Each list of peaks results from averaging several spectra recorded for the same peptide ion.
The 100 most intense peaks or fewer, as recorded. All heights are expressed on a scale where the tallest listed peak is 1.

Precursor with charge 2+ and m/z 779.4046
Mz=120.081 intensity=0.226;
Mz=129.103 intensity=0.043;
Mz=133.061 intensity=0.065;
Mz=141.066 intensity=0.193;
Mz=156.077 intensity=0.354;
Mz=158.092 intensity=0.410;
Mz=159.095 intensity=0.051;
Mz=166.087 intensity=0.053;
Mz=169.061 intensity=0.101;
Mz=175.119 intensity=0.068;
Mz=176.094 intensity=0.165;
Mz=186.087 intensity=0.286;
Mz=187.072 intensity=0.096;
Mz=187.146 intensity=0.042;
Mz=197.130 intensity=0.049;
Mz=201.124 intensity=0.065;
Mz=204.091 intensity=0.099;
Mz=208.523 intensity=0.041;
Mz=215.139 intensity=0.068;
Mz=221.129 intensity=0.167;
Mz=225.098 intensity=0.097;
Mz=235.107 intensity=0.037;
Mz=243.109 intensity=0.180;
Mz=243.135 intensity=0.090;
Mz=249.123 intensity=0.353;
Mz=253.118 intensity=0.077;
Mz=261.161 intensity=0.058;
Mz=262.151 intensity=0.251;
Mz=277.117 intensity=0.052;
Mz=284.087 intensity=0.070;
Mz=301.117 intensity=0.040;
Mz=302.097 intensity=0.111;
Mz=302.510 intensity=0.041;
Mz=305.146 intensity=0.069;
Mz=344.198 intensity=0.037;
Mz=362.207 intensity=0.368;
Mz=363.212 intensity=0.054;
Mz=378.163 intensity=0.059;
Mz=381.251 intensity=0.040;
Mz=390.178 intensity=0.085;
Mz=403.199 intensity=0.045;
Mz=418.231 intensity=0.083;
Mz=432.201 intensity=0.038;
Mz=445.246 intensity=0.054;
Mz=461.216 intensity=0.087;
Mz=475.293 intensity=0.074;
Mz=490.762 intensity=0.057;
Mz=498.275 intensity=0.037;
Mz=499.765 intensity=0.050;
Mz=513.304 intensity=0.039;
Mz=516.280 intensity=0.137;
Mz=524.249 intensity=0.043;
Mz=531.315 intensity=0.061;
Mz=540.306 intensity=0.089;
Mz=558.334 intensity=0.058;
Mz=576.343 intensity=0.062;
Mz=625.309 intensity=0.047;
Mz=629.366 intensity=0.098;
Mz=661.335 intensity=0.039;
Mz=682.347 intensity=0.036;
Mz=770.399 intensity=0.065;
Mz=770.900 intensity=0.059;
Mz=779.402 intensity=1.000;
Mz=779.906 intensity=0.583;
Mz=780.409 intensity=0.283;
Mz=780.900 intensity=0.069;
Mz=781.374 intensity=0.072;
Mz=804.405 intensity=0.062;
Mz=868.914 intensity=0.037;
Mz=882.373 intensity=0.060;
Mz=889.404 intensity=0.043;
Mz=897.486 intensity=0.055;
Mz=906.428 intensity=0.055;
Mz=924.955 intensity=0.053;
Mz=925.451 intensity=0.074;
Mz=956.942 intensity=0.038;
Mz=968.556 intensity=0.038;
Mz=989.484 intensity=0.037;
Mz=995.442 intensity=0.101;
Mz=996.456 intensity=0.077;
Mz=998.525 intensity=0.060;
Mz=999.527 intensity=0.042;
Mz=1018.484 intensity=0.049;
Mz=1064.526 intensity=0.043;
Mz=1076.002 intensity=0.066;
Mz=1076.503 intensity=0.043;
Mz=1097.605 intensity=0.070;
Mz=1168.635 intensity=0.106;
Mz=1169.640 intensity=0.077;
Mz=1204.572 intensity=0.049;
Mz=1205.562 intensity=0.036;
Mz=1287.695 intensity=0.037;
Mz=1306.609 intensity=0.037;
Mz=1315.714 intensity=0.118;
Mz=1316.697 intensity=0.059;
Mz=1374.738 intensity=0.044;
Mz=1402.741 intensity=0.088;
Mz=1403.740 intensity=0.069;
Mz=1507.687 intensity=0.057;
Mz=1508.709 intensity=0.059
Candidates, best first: {"LRDDVNALTVAFSH": "very high"}
Chemical formula: C68H108N20O22; Residues the ladder does not order: L1-L8
Marked peaks:
120.08: immonium F
156.08: y1
225.10: y2-H2O
243.11: y2
390.18: y3
461.22: y4
490.76: b9-H2O²⁺
499.77: b9²⁺
540.31: b10-H2O²⁺
661.34: y6
770.40: precursor-H2O²⁺
770.90: precursor-H2O²⁺ iso1
779.40: precursor²⁺
779.91: precursor²⁺ iso1
780.41: precursor²⁺ iso2
780.90: precursor²⁺ iso3
897.49: b8
998.53: b9
999.53: b9 iso1
1097.61: b10
1168.64: b11
1169.64: b11 iso1
1287.70: a12
1315.71: b12
1316.70: b12 iso1
1374.74: a13
1402.74: b13
1403.74: b13 iso1

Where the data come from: The sample originates from Escherichia coli. The spectra were recorded with HCD fragmentation.